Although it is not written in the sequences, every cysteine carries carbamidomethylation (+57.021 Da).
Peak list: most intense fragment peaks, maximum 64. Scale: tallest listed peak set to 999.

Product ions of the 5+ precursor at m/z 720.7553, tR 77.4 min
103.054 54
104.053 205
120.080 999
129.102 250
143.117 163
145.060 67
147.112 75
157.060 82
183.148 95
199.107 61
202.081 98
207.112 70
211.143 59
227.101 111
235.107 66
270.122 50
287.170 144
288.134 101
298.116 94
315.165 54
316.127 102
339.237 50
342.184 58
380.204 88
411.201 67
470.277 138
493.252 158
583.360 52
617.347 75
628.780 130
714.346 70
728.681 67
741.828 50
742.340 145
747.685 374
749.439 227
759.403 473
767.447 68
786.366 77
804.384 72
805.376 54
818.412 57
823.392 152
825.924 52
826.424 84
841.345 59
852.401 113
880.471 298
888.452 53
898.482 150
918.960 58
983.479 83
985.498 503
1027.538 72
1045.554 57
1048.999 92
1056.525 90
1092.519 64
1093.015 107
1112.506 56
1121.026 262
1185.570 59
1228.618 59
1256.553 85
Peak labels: 147.11 y(1) +K; 759.40 y(7); 380.20 y(7)++; 888.45 y(8) +E; 985.50 y(9) +P; 493.25 y(9)++; 1056.53 y(10) +A; 1185.57 y(11) +E; 825.92 y(15)++; 918.96 y(17)++ +AD; 983.48 y(18)++ +E; 1049.00 y(19)++ +M; 1092.52 y(20)++ +S; 728.68 y(20)+++; 1121.03 y(21)++ +G; 747.69 y(21)+++; 804.38 y(23)+++ +GI; 823.39 y(24)+++ +G; 852.40 y(25)+++ +S; 316.13 b(2) +EW; 767.45 b(6); 898.48 b(7) +M; 1045.55 b(8) +F; 129.10 y(1)-H2O; 1112.51 y(21)-NH3++; 298.12 b(2)-H2O; 411.20 b(3)-H2O; 749.44 b(6)-H2O; 880.47 b(7)-H2O; 1027.54 b(8)-H2O; 1228.62 b(11)-H2O; 288.13 a(2); 145.06 int SG; 183.15 int PI-CO; 199.11 int PE-CO; 202.08 int SGG; 207.11 int FS-CO; 211.14 int PI; 227.10 int PE; 235.11 int FS; 315.17 int SGGI; 339.24 int IKP; 342.18 int PIM; 470.28 int KPIM; 104.05 immonium M; 120.08 immonium F; 826.42 y(15)++ isotope; 1093.02 y(20)++ isotope
Proposed peptides: {"EWIKPIMFSGGIGSMEADHISKEAPEPGMEVVK": "99%"}
Precursor error: -3.0 ppm; Intensity explained: 83%; Cleavages seen: 18 of 32; Taxon: Homo sapiens; Measured neutral mass: 3598.740 Da

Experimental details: The sample was prepared from Homo sapiens. Recorded for this sample: extract: whole proteome; method: triplex SILAC (light/medium/heavy), basic reversed-phase fractionation, Q Exactive; silac mix: light lenalidomide 1 uM, medium lenalidomide 10 uM, heavy DMSO; fraction: 18. The digestion used trypsin. These are HCD spectra.